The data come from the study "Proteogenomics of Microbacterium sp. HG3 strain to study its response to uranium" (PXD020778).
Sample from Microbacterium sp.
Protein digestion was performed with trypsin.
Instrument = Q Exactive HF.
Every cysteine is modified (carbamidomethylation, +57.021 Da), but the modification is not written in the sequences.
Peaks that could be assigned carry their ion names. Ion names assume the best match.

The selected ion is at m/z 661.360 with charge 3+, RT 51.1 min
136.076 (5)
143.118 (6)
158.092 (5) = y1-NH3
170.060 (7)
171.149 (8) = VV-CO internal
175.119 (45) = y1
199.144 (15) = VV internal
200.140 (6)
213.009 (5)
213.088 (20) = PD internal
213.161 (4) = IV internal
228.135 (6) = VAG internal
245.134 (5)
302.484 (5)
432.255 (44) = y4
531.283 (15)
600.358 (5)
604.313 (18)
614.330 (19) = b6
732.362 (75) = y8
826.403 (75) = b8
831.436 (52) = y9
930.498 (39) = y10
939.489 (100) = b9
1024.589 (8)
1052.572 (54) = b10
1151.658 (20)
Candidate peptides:
* RAVASEPDLIVVAGGDGTVR (confidence 90%)
PTMs: none | Formula: C84H144N26O29 | Cleavages seen: 8 of 19 | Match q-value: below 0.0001 | Precursor neutral mass: 1981.058 Da